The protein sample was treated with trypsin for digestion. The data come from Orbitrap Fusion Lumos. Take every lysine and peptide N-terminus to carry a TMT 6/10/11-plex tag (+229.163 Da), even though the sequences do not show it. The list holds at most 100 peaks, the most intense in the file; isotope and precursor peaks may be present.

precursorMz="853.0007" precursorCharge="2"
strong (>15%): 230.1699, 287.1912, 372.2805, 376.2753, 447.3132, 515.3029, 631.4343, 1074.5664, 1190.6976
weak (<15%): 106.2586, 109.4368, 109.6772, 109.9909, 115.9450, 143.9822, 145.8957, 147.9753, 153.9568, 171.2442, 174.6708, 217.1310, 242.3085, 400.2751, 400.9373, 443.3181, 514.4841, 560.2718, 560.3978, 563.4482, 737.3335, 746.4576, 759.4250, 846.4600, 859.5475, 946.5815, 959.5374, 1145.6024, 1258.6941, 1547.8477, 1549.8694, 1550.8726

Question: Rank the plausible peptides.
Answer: {"GIDPFSLDALAK": "99%"}

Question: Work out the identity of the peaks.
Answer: 230.1699 whole tag, 287.1912 b(1), 372.2805 a(2), 376.2753 y(1), 400.2751 b(2), 447.3132 y(2), 515.3029 b(3), 560.2718 internal-PFSLD, 560.3978 y(3), 631.4343 y(4), 746.4576 y(5), 759.4250 b(5), 846.4600 b(6), 859.5475 y(6), 946.5815 y(7), 959.5374 b(7), 1074.5664 b(8), 1145.6024 b(9), 1190.6976 y(9), 1258.6941 b(10)

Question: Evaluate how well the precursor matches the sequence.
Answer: The m/z calculates to 853.0005, so the error is +0.3 ppm.